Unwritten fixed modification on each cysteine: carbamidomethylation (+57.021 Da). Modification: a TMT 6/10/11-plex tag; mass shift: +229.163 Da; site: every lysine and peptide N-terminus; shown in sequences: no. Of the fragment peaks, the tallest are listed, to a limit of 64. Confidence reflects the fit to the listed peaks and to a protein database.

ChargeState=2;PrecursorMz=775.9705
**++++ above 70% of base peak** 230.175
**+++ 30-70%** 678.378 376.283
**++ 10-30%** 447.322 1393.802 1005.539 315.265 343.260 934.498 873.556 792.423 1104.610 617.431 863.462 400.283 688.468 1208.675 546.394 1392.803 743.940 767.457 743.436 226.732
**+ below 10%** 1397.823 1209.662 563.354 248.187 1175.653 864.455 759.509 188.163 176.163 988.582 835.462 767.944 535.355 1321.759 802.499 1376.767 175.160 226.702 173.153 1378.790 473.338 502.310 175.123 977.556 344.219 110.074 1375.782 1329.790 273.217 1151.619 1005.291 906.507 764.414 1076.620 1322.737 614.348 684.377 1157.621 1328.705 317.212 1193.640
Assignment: IGYDNAAAVAK - 0.99
Monoisotopic mass: 1549.8870 Da | Bonds covered: 10 of 10 | Observed mass: 1549.926 Da
Marked peaks: 230.18 whole tag; 315.27 a1; 343.26 b1; 376.28 y1; 400.28 b2; 447.32 y2; 535.36 a3; 546.39 y3; 563.35 b3; 617.43 y4; 678.38 b4; 688.47 y5; 759.51 y6; 767.46 p-NH3^2; 792.42 b5; 835.46 a6; 863.46 b6; 864.46 b6 13C; 873.56 y7; 906.51 a7; 934.50 b7; 977.56 a8; 988.58 y8; 1005.54 b8; 1076.62 a9; 1104.61 b9; 1175.65 b10; 1208.68 y10; 1209.66 y10 13C

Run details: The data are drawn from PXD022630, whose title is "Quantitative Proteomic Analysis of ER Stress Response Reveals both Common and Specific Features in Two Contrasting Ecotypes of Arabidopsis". The sample material stems from Arabidopsis thaliana. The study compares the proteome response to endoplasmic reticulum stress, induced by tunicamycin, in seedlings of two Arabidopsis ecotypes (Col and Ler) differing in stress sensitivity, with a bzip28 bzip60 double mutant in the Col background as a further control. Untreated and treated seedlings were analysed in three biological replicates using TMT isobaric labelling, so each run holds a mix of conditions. Sample conditions: material: whole seedlings. The proteins underwent trypsin digestion. How were the spectra acquired? On Q Exactive, using HCD.